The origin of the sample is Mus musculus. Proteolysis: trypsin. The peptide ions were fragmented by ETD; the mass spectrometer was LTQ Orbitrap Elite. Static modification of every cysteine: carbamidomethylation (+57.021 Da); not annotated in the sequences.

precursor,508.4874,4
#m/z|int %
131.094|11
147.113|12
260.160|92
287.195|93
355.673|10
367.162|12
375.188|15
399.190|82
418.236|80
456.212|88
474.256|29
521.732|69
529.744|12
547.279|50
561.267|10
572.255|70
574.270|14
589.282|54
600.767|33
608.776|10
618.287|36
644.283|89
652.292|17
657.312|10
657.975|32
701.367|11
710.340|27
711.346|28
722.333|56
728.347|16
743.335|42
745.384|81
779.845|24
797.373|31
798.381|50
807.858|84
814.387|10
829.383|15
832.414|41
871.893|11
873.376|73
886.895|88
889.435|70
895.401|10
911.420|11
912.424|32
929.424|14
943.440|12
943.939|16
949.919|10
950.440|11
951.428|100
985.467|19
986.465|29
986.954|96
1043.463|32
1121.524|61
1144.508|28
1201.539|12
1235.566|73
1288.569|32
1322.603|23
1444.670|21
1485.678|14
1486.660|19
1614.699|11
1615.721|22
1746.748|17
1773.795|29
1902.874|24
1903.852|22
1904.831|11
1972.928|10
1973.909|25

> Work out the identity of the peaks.
c(16)++ = 951.428 | z(2)+ = 287.195 | c(2)+ = 260.160 | z(11)++ = 644.283 | z(15)++ = 886.895 | z(7)++ = 456.212 | c(14)++ = 807.858 | z(6)++ = 399.190 | c(6)+ = 745.384 | z(3)+ = 418.236 | c(11)+ = 1235.566 | c(15)++ = 873.376 | c(8)+ = 889.435 | z(9)++ = 572.255 | z(8)++ = 521.732 | c(10)+ = 1121.524 | z(12)++ = 722.333 | c(5)+ = 589.282 | z(6)+H+ = 798.381 | z(4)+ = 547.279 | c(13)++ = 743.335 | c(7)+ = 832.414 | c(11)++ = 618.287 | z(10)++ = 600.767 | z(7)+H+ = 912.424 | z(11)+H+ = 1288.569 | z(8)+H+ = 1043.463 | z(6)+ = 797.373 | z(15)+H+ = 1773.795 | c(4)+ = 474.256 | z(5)+H+ = 711.346 | z(9)+H+ = 1144.508 | z(5)+ = 710.340 | z(13)++ = 779.845 | c(12)+ = 1322.603 | z(12)+H+ = 1444.670 | z(16)++ iso1 = 943.939 | c(3)+ = 375.188 | z(14)++ = 829.383 | z(10)+H+ = 1201.539 | z(16)++ = 943.440 | y(1)+ = 147.113 | z(7)+ = 911.420 | z(1)+ = 131.094 | c(14)+ = 1614.699 | z(5)++ = 355.673 | c(10)++ = 561.267

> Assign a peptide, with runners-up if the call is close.
EIDVDRSGTMNSYEMRK
Est. probability: 0.99

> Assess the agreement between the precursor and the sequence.
m/z calculated: 508.4872. Resulting error: +0.4 ppm.

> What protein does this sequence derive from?
Calpain-2 catalytic subunit (Capn2, O08529), residues 613 to 629.